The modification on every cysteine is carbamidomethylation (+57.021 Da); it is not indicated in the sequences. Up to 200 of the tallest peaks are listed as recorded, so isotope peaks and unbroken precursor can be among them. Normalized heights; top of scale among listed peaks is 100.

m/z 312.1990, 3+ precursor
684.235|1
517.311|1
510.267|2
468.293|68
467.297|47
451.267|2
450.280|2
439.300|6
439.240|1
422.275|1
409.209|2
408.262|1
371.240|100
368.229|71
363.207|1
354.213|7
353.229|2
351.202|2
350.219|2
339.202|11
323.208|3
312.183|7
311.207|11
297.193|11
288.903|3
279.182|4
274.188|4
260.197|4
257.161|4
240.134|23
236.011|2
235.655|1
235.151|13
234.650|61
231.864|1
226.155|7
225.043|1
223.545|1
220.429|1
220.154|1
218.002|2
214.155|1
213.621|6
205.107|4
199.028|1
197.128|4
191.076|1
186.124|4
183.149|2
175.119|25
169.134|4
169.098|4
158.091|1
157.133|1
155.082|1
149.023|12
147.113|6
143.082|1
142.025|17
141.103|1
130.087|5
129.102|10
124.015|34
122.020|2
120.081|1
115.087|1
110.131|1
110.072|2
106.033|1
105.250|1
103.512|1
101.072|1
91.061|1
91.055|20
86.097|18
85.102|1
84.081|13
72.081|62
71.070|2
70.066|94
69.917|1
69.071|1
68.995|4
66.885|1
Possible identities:
1. KPAAVPPVR (almost certain)
Modifications: none
Elemental formula: C43H75N13O10
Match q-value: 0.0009
Marked peaks: [(175.119, "y1"), (274.188, "y2"), (371.240, "y3"), (186.124, "y3 2+"), (468.293, "y4"), (234.650, "y4 2+"), (226.155, "b2"), (297.193, "b3"), (368.229, "b4"), (467.297, "b5"), (158.091, "y1-NH3"), (257.161, "y2-NH3"), (353.229, "y3-H2O"), (354.213, "y3-NH3"), (450.280, "y4-H2O"), (451.267, "y4-NH3"), (279.182, "b3-H2O"), (350.219, "b4-H2O"), (351.202, "b4-NH3"), (439.300, "a5"), (115.087, "internal-AA-CO"), (141.103, "internal-PA-CO"), (143.082, "internal-AA"), (169.098, "internal-PA"), (169.134, "internal-VP-CO"), (197.128, "internal-VP"), (240.134, "internal-PAA"), (339.202, "internal-PAAV"), (70.066, "P immonium"), (72.081, "V immonium"), (84.081, "K-NH3 immonium"), (71.070, "P immonium M+1"), (235.151, "y4 2+ M+1"), (235.655, "y4 2+ M+2")]

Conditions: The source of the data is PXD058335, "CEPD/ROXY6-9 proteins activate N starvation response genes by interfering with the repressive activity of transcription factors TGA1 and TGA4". The biological source of the sample is Arabidopsis thaliana. Sample conditions: strain: Col-0; material: root; treatment: biotin 150 µM, 1 h; extract: streptavidin pull-down of biotinylated proteins. The protease used was trypsin. MS/MS acquired on Q Exactive HF. Charge deconvolution was applied to those fragments whose charge was readable.